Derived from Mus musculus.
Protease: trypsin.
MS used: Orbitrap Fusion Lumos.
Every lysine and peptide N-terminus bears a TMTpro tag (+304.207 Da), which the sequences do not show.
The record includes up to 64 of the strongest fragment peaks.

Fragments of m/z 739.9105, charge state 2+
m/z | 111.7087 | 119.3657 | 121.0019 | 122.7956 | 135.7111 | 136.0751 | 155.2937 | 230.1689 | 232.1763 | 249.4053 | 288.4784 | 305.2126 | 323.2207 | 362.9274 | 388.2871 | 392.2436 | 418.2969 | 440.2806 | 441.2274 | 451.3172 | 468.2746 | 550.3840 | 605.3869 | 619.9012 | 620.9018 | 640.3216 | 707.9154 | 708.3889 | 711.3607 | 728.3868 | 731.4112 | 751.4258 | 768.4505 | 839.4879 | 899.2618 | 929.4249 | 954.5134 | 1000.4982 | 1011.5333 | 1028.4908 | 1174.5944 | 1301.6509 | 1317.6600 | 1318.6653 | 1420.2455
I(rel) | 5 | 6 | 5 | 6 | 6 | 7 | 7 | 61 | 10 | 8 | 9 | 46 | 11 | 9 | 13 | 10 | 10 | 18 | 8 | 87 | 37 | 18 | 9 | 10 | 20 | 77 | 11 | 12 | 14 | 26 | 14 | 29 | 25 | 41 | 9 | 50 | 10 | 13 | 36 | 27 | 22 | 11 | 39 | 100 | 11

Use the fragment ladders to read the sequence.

For precursor m/z 739.9105 and charge 2+: neutral mass 1477.806 Da.

y series | from C-terminus | start H2O + H+ (19.018):
y1 451.3172: +432.2994 = K(+304.21)
y2 550.3840: +99.0668 = V
y ion 768.4505: +218.0665 = possibly A + M(+15.99), or M + S (order not shown)
y ion 839.4879: +71.0374 = A
y ion 954.5134: +115.0255 = D
y ion 1011.5333: +57.0199 = G
Difference between MH+ and the last y ion: 467.28 = Y with the terminal +304.21

Series: b; read from: N-terminus; start: a proton (1.007):
b1 468.2746: +467.2673 = Y with the terminal +304.21
b3 640.3216: +172.0470 = possibly D + G (order not shown)
b4 711.3607: +71.0391 = A
b ion 929.4249: +218.0642 = possibly A + M(+15.99), or M + S (order not shown)
b ion 1028.4908: +99.0659 = V
Delta mass, final b ion to full peptide (MH+ minus water): 432.31 = K(+304.21)

Partial sequence: YGDA(218.0642 Da)VK.

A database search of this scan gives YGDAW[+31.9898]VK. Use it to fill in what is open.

The gap of 218.0642 is W[+31.9898], calculated 218.069.
The whole peptide comes to 1477.806 Da, against 1477.806 measured.

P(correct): 0.90
Peak labels:
| m/z | ion |
|---|---|
| 136.0751 | imm. Y |
| 305.2126 | whole tag |
| 440.2806 | a1 |
| 451.3172 | y1 |
| 468.2746 | b1 |
| 550.3840 | y2 |
| 640.3216 | b3 |
| 711.3607 | b4 |
| 751.4258 | y3-17 |
| 768.4505 | y3 |
| 839.4879 | y4 |
| 929.4249 | b5 |
| 954.5134 | y5 |
| 1000.4982 | a6 |
| 1011.5333 | y6 |
| 1028.4908 | b6 |